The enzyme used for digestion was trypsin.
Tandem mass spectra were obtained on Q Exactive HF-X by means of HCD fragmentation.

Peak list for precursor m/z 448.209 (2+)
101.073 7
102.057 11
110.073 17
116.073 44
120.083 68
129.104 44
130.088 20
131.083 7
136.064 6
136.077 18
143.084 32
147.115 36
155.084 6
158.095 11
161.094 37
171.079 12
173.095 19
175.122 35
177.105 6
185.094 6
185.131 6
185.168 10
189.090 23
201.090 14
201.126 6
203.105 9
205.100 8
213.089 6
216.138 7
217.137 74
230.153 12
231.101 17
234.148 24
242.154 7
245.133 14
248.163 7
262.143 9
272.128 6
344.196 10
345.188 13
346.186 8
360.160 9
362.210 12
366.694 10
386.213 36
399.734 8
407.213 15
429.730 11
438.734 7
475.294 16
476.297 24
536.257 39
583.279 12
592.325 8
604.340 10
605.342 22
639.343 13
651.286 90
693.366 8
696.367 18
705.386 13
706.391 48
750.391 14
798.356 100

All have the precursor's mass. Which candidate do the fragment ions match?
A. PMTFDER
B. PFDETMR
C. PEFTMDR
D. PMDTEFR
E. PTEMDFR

B

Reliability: 98%
Annotation:
imm E	102.057
imm F	120.083
y_1-NH3	158.095
y_1	175.122
a_2	217.137
b_2	245.133
b_3	360.160
y_3	407.213
y_4	536.257
y_5	651.286
y_6	798.356